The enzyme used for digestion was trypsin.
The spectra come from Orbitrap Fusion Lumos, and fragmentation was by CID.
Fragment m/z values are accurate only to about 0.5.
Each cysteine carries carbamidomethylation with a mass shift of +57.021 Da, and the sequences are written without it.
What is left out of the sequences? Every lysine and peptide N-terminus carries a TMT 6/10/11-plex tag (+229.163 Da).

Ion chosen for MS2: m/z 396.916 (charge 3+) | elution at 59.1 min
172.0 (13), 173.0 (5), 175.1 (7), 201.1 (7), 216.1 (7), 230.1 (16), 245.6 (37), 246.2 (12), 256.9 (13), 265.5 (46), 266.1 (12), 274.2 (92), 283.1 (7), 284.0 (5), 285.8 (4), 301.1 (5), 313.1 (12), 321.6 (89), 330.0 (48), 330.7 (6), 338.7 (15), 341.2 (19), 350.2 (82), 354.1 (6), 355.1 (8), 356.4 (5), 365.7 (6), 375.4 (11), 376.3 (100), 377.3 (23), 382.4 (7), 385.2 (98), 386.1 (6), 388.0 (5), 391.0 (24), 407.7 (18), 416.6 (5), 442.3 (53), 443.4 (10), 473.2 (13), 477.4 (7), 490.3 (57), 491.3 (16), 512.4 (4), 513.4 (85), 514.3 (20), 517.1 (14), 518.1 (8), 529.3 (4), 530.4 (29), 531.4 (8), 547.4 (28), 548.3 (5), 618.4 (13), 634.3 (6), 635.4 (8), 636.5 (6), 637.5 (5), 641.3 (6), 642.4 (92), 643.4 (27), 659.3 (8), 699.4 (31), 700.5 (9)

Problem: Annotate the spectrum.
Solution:
y1	376.3
y2	490.3
y3	547.4
y3^2	274.2
y4^2	338.7
b2	442.3
b3	513.4
b4	642.4
b4^2	321.6
b5	699.4
b5^2	350.2
y2-17	473.2
y3-18	529.3
y4-17	659.3
b5-18^2	341.2
precursor-18^3	391.0
y1+i	377.3
b2+i	443.4
y2+i	491.3
b3+i	514.3
y3+i	548.3
b4+i	643.4
b5+i	700.5

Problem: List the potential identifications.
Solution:
1) LVAEGNK	99%